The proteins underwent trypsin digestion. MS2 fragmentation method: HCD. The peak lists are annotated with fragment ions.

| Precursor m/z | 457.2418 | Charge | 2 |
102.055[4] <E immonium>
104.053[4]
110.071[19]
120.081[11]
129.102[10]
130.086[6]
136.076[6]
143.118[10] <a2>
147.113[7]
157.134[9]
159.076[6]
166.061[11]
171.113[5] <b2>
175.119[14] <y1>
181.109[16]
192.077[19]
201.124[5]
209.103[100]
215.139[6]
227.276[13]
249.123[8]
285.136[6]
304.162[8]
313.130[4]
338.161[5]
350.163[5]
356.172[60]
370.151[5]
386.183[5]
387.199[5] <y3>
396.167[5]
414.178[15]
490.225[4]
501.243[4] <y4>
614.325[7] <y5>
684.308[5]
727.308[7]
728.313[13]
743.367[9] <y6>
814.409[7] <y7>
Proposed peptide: VAELNPDR
Conf.: 0.90
Runners-up: n/a
Modifications: none; Molecular formula: C38H64N12O14; Mass error: +2.8 ppm; Intensity explained: 14%; Backbone bonds with an ion: 6 of 7; Neutral mass: 912.469 Da; Residues the ladder does not order: P6-D7